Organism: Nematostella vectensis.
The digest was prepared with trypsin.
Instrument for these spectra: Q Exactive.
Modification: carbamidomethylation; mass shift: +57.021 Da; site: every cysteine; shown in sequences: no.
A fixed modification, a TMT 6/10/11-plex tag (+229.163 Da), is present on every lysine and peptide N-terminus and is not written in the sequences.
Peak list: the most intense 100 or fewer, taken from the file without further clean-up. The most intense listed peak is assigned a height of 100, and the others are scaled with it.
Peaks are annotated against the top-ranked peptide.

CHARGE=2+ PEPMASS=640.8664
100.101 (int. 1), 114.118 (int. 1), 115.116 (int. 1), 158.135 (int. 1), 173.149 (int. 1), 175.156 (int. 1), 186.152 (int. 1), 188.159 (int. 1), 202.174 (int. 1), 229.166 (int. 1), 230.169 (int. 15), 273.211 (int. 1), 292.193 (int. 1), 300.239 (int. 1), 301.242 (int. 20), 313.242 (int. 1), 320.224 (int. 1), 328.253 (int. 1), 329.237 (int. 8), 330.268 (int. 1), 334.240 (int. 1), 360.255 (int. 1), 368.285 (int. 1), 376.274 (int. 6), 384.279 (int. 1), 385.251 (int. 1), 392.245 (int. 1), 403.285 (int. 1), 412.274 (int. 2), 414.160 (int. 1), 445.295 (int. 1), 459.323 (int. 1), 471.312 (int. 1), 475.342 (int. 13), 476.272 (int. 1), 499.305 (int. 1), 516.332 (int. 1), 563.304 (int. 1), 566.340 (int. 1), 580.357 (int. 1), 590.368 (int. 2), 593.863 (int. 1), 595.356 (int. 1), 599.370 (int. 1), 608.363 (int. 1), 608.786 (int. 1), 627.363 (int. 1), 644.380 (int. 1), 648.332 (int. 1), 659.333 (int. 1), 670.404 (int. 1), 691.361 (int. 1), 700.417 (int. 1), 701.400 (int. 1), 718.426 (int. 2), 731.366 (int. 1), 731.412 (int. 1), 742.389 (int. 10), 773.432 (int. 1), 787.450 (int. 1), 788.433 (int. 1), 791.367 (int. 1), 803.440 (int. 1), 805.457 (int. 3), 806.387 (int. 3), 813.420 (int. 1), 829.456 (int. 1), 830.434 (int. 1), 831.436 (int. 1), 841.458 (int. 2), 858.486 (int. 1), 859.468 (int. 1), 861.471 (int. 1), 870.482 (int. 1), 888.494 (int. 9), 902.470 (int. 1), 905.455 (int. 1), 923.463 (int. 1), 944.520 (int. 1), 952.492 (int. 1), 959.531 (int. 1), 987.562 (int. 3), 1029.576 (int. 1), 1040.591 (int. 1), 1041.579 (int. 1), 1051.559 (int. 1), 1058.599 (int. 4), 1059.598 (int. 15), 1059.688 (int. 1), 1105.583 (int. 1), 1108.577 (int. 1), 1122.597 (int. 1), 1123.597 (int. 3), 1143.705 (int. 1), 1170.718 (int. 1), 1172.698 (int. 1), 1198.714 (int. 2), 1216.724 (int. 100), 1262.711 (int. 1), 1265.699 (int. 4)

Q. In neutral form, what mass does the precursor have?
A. Neutral mass = 2 × (m/z − 1.00728) = 1279.718 Da.

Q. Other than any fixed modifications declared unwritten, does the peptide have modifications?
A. Yes, specifically oxidation on M2.

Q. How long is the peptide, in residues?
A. The peptide has 7 residues.

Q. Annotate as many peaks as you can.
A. 230.169 intact tag, 301.242 a1, 329.237 b1, 376.274 y1, 412.274 b2-64, 475.342 y2, 476.272 b2, 499.305 b3-64, 563.304 b3, 590.368 y3, 627.363 b4-64, 691.361 b4, 700.417 y4-18, 701.400 y4-17, 718.426 y4, 742.389 b5-64, 787.450 y5-18, 788.433 y5-17, 805.457 y5, 806.387 b5, 841.458 b6-64, 888.494 y6-64, 905.455 b6, 952.492 y6

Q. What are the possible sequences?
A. VM[+15.9949]SQDVK
Confidence: 99%
Competing matches: n/a

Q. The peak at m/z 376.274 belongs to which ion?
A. What appears at m/z 376.274 is y1, namely the last residue (K), charge 1+.